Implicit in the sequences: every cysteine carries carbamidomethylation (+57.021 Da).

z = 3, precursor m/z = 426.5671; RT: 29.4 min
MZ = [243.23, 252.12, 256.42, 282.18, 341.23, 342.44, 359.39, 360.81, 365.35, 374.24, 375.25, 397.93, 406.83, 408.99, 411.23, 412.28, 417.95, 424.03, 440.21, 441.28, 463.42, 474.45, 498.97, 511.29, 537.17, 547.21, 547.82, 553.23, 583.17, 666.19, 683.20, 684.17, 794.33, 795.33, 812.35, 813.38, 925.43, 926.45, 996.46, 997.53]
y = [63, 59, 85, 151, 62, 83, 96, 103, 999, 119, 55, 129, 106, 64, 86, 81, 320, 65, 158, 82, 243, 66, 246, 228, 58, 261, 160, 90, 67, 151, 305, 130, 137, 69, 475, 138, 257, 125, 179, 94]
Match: ALPAIEGDHNLK
Probability: 99%
Alternative assignments: n/a
Mods: none; Molecular formula: C56H92N16O18; Calculated monoisotopic mass: 1276.6776 Da; Mass error: +1.5 ppm; Explained intensity: 67%; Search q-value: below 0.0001; Protein match: Acetyl-coenzyme A synthetase (acsA, P39062); Residues: 5-16; Precursor neutral mass: 1276.679 Da
Assignments:
243.23  y2-NH3
282.18  b3
342.44  y6²⁺
365.35  y10³⁺
374.24  y3
406.83  y7²⁺
463.42  y8²⁺
498.97  y9²⁺
511.29  y4
547.21  y10²⁺
683.20  y6
684.17  y6 iso1
794.33  y7-H2O
812.35  y7
813.38  y7 iso1
925.43  y8
926.45  y8 iso1
996.46  y9
997.53  y9 iso1

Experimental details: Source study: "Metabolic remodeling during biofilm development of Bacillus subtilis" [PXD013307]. The sample originates from Bacillus subtilis subsp. subtilis NCIB 3610 = ATCC 6051 = DSM 10. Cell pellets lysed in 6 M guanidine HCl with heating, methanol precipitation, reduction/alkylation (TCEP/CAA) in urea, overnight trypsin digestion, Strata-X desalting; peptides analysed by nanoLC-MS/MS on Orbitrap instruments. The sample: strain: NCIB 3610; material: pellicle biofilm cells; time: 32 h. enzyme=trypsin. Peptides were fragmented with HCD. Low-resolution MS/MS; allow 0.5 m/z on fragment masses.